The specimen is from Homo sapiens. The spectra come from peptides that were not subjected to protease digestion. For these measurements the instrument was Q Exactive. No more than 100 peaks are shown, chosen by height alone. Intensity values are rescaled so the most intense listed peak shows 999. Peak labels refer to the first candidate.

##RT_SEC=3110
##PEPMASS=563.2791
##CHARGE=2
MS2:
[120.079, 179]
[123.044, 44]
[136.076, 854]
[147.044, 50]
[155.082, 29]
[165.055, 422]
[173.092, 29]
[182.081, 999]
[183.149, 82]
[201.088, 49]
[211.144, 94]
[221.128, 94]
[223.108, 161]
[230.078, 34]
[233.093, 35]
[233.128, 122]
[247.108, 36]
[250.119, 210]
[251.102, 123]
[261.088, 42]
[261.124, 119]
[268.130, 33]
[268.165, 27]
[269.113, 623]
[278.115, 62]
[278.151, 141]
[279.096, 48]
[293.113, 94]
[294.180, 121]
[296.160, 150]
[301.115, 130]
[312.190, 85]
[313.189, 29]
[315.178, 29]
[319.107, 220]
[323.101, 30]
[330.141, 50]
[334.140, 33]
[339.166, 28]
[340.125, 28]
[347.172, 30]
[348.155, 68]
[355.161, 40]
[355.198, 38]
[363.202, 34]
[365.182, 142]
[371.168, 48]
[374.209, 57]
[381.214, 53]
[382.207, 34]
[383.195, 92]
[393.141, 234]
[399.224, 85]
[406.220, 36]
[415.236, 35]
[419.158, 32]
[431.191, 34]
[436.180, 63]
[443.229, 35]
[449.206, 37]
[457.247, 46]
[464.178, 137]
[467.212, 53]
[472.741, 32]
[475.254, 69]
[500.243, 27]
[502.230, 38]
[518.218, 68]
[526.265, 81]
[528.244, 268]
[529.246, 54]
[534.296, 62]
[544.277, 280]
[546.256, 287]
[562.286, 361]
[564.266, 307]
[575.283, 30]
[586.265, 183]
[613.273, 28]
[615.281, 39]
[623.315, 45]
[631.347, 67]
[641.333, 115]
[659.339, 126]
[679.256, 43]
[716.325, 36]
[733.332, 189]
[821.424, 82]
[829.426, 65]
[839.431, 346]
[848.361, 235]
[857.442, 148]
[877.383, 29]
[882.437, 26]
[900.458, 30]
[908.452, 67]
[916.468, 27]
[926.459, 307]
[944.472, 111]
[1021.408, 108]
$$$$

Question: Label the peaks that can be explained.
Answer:
136.08  immonium Y
182.08  y1
183.15  PL-CO internal
211.14  PL internal
233.13  a2
251.10  y2-H2O
261.12  b2
269.11  y2
278.15  PPT-H2O internal
294.18  PLT-H2O internal
296.16  PPT internal
312.19  PLT internal
374.21  b3
383.20  TSPP internal
399.22  PLTS internal
449.21  y4-H2O
457.25  b4-H2O
467.21  y4
475.25  b4
544.28  b5-H2O
546.26  y5-H2O
631.35  a6
641.33  b6-H2O
659.34  b6
839.43  b8-H2O
857.44  b8
926.46  b9-H2O
944.47  b9

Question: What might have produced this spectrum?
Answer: YPLTSPPTSY, 95%